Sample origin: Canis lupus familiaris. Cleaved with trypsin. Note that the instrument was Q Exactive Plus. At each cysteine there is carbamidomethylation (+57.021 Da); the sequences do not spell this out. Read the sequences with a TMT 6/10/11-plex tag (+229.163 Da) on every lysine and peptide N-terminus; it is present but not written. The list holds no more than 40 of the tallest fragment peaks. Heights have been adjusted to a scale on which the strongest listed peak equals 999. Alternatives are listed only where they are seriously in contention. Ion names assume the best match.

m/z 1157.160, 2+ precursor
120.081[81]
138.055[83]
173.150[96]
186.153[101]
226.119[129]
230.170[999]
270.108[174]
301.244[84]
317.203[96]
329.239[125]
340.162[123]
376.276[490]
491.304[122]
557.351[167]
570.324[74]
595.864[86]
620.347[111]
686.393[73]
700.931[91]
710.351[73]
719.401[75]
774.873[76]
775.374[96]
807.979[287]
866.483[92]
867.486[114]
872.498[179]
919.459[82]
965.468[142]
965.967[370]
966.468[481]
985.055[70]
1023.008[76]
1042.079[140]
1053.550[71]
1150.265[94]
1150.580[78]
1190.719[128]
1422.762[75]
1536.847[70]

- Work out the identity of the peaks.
  570.324: y5; 329.239: b1 +V; 557.351: b3 +LD; 686.393: b4 +E; 1190.719: b6 +FK; 700.931: b8^2+ +PL; 807.979: b10^2+ +VD; 872.498: b11^2+ +E; 985.055: b13^2+ +PQ; 1042.079: b14^2+ +N; 301.244: a1; 340.162: internal-PQN; 120.081: immonium F; 230.170: intact tag

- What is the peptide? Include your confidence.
  VLDEFKPLVDEPQNLV 0.99

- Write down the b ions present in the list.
  b1, b3, b4, b6, b8, b10, b11, b13 and b14.